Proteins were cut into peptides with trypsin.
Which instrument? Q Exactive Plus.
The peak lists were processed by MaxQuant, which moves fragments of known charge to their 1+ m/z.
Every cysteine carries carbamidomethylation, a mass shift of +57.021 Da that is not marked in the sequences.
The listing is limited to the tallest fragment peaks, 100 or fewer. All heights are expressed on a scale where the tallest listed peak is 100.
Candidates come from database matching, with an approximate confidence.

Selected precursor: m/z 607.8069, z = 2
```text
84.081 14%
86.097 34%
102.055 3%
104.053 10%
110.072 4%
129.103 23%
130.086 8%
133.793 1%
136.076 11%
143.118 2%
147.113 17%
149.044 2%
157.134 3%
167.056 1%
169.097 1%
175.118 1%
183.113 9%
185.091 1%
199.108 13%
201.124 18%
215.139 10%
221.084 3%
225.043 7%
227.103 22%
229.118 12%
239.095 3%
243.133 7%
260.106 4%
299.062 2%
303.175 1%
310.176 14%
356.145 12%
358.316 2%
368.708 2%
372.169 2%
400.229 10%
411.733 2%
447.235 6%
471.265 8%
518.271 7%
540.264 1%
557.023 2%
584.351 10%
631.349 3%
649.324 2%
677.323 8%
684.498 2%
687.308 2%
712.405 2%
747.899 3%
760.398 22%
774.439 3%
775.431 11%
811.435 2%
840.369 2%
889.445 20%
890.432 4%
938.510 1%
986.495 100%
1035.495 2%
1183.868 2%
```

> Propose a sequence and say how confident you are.
LDPEELAHYK
Assignment confidence: firm
Lower-ranked matches: -

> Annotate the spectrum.
986.495 [y8] | 86.097 [imm. L/I] | 129.103 [y1-18] | 227.103 [internal PE] | 760.398 [y6] | 889.445 [y7] | 201.124 [a2] | 147.113 [y1] | 310.176 [y2] | 84.081 [imm. K-17] | 199.108 [internal PE-28] | 229.118 [b2] | 356.145 [internal PEE] | 136.076 [imm. Y] | 215.139 [internal EL-28] | 677.323 [internal PEELAH] | 130.086 [y1-17] | 518.271 [y4] | 243.133 [internal EL] | 447.235 [y3] | 110.072 [imm. H] | 102.055 [imm. E] | 372.169 [internal AHY] | 540.264 [internal PEELA]